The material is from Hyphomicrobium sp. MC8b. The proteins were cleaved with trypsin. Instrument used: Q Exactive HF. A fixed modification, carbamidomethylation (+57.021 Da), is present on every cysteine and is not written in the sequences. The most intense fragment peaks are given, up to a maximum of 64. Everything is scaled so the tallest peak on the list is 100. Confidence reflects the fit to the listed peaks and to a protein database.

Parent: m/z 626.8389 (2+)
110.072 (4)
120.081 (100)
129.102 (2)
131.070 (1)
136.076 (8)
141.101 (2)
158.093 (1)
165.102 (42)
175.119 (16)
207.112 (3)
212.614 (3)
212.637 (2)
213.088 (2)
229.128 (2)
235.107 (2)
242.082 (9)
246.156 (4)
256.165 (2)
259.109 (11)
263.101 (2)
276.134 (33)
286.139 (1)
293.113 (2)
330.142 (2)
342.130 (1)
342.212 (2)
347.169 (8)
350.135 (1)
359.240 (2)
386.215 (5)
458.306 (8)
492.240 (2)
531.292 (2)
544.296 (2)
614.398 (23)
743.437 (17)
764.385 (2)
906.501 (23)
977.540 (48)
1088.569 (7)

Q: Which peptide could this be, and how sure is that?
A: FQAYEGVVIAR [99%]

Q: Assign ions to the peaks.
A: 175.119 y1 +R, 246.156 y2 +A, 359.240 y3 +I, 458.306 y4 +V, 614.398 y6 +GV, 743.437 y7 +E, 906.501 y8 +Y, 977.540 y9 +A, 276.134 b2 +FQ, 347.169 b3 +A, 158.093 y1-NH3, 229.128 y2-NH3, 342.212 y3-NH3, 1088.569 y10-NH3, 544.296 y10-H2O^2, 259.109 b2-NH3, 330.142 b3-NH3, 207.112 internal AY-CO, 235.107 internal AY, 256.165 internal GVV, 286.139 internal EGV, 293.113 internal YE, 350.135 internal YEG, 120.081 immonium F, 136.076 immonium Y

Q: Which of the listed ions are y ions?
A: y1, y2, y3, y4, y6, y7, y8 and y9.